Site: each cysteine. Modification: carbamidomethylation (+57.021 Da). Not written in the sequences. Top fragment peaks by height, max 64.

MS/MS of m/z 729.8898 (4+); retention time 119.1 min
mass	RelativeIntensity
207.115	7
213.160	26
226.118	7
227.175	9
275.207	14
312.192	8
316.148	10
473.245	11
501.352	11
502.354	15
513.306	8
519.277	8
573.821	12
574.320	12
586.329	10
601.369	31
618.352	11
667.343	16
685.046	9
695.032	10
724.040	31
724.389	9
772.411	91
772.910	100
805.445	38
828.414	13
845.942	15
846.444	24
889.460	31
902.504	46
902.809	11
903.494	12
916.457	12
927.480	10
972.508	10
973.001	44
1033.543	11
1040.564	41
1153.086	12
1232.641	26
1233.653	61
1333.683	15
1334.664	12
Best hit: VIGDKVLGEEVSFPLTGCLGQVVEDKK
Conf.: confident
Alternatives: -
Modified residues: only the fixed ones
Formula: C129H214N32O42S
Precursor error: -0.5 ppm
Matched intensity: 55%
Bonds covered: 13 of 26
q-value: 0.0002
Precursor neutral mass: 2915.530 Da
Assigned peaks:
y2 275.207
y4 519.277
y5 618.352
y8 902.504
y11 1232.641
y12 1333.683
y12²⁺ 667.343
y14²⁺ 772.411
y15²⁺ 845.942
y16²⁺ 889.460
y21²⁺ 1153.086
b2 213.160
b5 513.306
b10 1040.564
int. PLT 312.192
int. EVS 316.148
y14²⁺ 13C 772.910
y15²⁺ 13C 846.444

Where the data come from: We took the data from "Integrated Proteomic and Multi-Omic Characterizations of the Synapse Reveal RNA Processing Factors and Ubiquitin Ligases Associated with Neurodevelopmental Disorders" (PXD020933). Species listed for the study: Homo sapiens and Mus musculus. Sample conditions: material: fetal cortex; time: third trimester; extract: postsynaptic density fraction. The peptides result from digestion with trypsin. Instrument and fragmentation method: Q Exactive, HCD.